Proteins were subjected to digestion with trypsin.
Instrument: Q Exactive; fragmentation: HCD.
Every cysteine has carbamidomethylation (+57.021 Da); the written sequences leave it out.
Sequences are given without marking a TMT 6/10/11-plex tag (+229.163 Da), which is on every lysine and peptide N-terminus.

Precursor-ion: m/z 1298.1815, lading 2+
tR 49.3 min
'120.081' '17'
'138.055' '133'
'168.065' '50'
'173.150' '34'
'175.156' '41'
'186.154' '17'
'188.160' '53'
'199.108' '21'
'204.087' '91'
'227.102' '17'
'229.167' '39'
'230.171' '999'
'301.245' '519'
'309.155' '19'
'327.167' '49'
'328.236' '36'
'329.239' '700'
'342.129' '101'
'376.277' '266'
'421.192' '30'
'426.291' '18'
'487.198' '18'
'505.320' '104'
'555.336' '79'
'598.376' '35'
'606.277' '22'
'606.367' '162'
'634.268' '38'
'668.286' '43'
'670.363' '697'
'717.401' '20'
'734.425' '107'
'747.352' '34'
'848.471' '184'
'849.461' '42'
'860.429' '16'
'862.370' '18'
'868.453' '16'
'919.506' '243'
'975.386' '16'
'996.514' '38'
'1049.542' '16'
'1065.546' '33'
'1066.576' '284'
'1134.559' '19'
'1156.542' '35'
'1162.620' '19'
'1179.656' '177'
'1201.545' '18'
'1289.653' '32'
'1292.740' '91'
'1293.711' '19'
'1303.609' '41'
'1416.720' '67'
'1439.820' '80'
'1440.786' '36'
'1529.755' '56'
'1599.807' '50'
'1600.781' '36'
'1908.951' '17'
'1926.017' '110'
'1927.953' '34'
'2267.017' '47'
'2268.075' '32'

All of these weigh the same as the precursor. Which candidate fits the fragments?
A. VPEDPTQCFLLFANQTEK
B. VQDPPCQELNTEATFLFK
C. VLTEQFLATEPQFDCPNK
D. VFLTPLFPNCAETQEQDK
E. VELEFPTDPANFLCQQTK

(A)
Matched b and y fragment ions: 20 for A, 2 for B, 2 for C, 2 for D and 2 for E.

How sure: 0.99
Fragment matches: F immonium (120.081), internal-PT (199.108), internal-PE (227.102), intact tag (230.171), a1 (301.245), internal-PTQ-H2O (309.155), internal-PTQ (327.167), b1 (329.239), internal-PED (342.129), y1 (376.277), internal-CFL (421.192), b2 (426.291), internal-PTQC (487.198), y2 (505.320), b3 (555.336), y3 (606.367), internal-PTQCF (634.268), internal-PEDPTQ (668.286), b4 (670.363), y4-NH3 (717.401), y4 (734.425), internal-PTQCFL (747.352), y5 (848.471), b6 (868.453), y6 (919.506), b7 (996.514), y7-NH3 (1049.542), y7 (1066.576), b8 (1156.542), y8-NH3 (1162.620), y8 (1179.656), parent-NH3^2 (1289.653), y9 (1292.740), b9 (1303.609), b10 (1416.720), y10 (1439.820), y14-NH3 (1908.951), y14 (1926.017)